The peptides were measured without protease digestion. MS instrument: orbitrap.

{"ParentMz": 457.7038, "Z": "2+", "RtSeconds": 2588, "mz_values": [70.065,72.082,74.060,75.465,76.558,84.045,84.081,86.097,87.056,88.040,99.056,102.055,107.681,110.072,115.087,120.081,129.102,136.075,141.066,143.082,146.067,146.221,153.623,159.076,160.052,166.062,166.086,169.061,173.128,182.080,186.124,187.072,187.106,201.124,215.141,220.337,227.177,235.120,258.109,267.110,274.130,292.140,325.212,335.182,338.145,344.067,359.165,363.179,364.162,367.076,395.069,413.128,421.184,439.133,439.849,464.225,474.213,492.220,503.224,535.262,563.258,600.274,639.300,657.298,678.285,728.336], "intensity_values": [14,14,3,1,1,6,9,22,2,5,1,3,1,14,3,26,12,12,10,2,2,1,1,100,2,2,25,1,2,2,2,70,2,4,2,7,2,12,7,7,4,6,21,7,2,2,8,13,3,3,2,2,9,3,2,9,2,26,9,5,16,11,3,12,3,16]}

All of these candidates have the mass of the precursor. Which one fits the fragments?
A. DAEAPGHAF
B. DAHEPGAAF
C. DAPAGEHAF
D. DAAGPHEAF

Pick D, DAAGPHEAF. b and y ions matched to peaks: 4 for A, 4 for B, 5 for C and 8 for D.

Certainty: 99%
Peaks accounted for: 70.065 -> Imm-P, 84.045 -> Imm-E-H2O, 88.040 -> a1, 102.055 -> Imm-E, 110.072 -> Imm-H, 115.087 -> internal AA-CO, 120.081 -> Imm-F, 143.082 -> internal AA, 159.076 -> a2, 166.086 -> y1, 169.061 -> b2-H2O, 187.072 -> b2, 235.120 -> internal PH, 258.109 -> b3, 267.110 -> internal HE, 292.140 -> internal GPH, 338.145 -> internal HEA, 363.179 -> internal AGPH, 364.162 -> internal PHE, 421.184 -> internal GPHE, 503.224 -> y4, 600.274 -> y5, 657.298 -> y6, 678.285 -> b7, 728.336 -> y7